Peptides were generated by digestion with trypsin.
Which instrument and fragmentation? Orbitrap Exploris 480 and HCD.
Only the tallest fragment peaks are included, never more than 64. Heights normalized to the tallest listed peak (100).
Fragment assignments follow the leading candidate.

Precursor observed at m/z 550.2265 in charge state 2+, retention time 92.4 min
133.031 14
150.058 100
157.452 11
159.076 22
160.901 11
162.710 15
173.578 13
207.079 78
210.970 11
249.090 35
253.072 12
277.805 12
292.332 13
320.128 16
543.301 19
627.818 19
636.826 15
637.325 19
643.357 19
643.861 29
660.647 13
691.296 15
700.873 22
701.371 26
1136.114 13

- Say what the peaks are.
  150.06  y1
207.08  y2
249.09  b2
320.13  b3
691.30  b6

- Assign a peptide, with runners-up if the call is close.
  M[Oxidation]TAIEEMAGM (prob. 99%)

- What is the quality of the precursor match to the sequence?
  m/z calculated: 550.2271. Resulting error: -1.0 ppm.